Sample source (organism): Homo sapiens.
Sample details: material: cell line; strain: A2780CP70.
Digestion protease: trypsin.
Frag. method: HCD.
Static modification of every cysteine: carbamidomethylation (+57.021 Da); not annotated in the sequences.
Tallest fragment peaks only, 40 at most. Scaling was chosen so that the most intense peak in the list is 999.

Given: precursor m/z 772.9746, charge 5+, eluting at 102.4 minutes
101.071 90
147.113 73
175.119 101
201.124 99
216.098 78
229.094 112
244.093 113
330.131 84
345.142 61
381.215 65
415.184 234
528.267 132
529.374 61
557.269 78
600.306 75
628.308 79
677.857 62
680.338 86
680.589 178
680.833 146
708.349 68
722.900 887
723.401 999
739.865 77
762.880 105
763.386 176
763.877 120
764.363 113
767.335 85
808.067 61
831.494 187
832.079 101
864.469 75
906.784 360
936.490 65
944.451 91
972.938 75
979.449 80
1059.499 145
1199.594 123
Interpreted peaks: y1 175.119; y8 864.469; y13 2+ 677.857; y24 3+ 808.067; y27 3+ 906.784; b2 229.094; b5 557.269; b6 628.308; Q immonium 101.071
Peptide: NNSQIASGQNQPQAAAGSHQLSMGQPHNAAGPSPHTLR selected as M+1 - 0.55
Neutral mass: 3859.837 Da (M+1 peak)